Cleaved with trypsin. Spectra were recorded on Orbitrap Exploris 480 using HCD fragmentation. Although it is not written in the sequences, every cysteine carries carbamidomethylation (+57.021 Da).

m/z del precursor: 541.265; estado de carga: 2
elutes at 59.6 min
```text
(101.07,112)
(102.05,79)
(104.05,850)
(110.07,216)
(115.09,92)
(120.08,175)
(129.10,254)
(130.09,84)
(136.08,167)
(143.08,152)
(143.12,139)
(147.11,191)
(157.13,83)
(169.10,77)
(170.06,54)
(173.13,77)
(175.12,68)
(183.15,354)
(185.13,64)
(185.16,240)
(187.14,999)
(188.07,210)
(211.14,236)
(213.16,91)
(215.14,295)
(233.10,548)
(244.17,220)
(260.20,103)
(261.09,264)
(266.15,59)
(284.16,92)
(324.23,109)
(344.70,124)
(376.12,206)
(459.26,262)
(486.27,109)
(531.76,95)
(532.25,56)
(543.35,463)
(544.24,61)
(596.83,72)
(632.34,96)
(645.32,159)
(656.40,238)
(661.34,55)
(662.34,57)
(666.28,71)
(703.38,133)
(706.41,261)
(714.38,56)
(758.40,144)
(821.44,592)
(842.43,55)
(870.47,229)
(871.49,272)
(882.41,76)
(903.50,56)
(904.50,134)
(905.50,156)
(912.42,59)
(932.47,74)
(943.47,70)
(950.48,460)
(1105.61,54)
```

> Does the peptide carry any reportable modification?
The answer is no.

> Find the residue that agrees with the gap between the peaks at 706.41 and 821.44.
They sit 115.03 apart, and that matches aspartate (D) (residue mass 115.03).

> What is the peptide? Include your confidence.
MEDYPSVLK - 99%

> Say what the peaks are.
147.11 [y1]; 260.20 [y2]; 543.35 [y5]; 706.41 [y6]; 821.44 [y7]; 950.48 [y8]; 261.09 [b2]; 376.12 [b3]; 129.10 [y1-H2O]; 130.09 [y1-NH3]; 215.14 [y4-NH3 2+]; 932.47 [y8-H2O]; 233.10 [a2]; 532.25 [precursor-H2O 2+]; 266.15 [internal PSV-H2O]; 284.16 [internal PSV]; 102.05 [immonium E]; 104.05 [immonium M]; 136.08 [immonium Y]

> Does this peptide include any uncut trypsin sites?
No, none.

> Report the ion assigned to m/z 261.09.
m/z 261.09: b2, the first 2 residues (ME), charge 1+.

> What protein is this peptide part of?
Uncharacterized protein (DWW10_15405, A0A412Y3U2, Bacteroides intestinalis), residues 210 to 218 (shared; other genes: 4).

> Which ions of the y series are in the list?
y1, y2, y5, y6, y7 and y8.